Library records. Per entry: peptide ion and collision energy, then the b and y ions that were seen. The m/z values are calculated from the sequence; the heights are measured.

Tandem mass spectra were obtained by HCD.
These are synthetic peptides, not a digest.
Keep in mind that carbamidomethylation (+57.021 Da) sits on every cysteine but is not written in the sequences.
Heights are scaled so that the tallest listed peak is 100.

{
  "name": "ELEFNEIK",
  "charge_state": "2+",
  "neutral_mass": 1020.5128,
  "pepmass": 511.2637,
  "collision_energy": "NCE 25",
  "mass_to_charge": [147.113, 243.134, 260.197, 325.679, 372.177, 389.239, 390.200, 446.742, 503.282, 650.351, 779.393, 892.477],
  "abundance": [32, 19, 28, 3, 3, 16, 7, 4, 61, 100, 85, 4],
  "ann": ["y1", "b2", "y2", "y5++", "b3", "y3", "y6++", "y7++", "y4", "y5", "y6", "y7"]
}

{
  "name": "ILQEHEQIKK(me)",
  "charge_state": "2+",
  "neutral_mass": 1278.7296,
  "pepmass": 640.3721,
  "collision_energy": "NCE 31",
  "mass_to_charge": [227.175, 289.223, 355.234, 398.737, 463.259, 527.288, 530.366, 583.830, 621.336, 659.409, 750.378, 796.468, 878.437, 925.510, 991.521, 1053.569, 1166.653],
  "abundance": [19, 18, 7, 5, 6, 52, 7, 100, 12, 22, 5, 36, 16, 44, 21, 43, 5],
  "ann": ["b2", "y2", "b3", "y6++", "y7++", "y8++", "y4", "y9++", "b5", "y5", "b6", "y6", "b7", "y7", "b8", "y8", "y9"]
}

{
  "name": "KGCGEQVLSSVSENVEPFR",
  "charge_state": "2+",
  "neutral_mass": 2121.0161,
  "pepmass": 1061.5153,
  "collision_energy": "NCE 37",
  "mass_to_charge": [175.119, 186.124, 346.154, 419.240, 548.283, 647.351, 660.277, 759.345, 761.394, 977.469, 1076.537, 1163.569, 1232.594, 1250.601, 1363.685, 1462.754, 1574.748, 1590.812],
  "abundance": [35, 10, 16, 100, 8, 10, 12, 13, 21, 28, 8, 23, 9, 57, 48, 16, 9, 10],
  "ann": ["y1", "b2", "b3", "y3", "y4", "y5", "b6", "b7", "y6", "y8", "y9", "y10", "b12", "y11", "y12", "y13", "b15", "y14"]
}